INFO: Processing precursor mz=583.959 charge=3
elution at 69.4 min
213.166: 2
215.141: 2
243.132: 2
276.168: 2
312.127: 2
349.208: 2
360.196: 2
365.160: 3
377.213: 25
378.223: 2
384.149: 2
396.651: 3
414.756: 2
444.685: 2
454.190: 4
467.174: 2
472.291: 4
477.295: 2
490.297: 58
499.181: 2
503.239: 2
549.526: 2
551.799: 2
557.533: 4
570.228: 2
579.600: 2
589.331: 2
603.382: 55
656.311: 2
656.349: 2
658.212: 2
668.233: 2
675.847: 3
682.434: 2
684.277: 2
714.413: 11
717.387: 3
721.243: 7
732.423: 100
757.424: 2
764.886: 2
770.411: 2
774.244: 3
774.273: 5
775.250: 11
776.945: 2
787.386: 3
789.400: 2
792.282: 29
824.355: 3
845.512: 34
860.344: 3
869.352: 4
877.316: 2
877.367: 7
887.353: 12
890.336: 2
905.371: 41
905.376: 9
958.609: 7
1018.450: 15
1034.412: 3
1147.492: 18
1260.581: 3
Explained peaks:
- 276.17: y2 +TR
- 377.21: y3 +T
- 490.30: y4 +L
- 603.38: y5 +I
- 732.42: y6 +E
- 845.51: y7 +I
- 721.24: b7
- 792.28: b8 +A
- 905.37: b9 +L
- 1018.45: b10 +I
- 1147.49: b11 +E
- 1260.58: b12 +I
- 472.29: y4-H2O
- 714.41: y6-H2O
- 764.89: y14-NH3++
- 774.27: b8-H2O
- 775.25: b8-NH3
- 887.35: b9-H2O
- 877.37: a9
- 215.14: int. LT
- 243.13: int. IE
Call: GM[Oxidation]GTNEDALIEILTTR - 99%
PTMs: oxidation on M2
Elemental formula: C72H124N20O28S
Explained intensity: 80%

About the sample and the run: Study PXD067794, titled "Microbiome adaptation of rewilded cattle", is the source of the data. Species sampled: Bos taurus. The sample: material: feces; setting: rewilded free-ranging herd, forest and coastal foraging; extract: microbial cell protein, in-gel tryptic digest. The proteins had been digested by trypsin. The mass spectrometer used for acquisition was timsTOF Pro.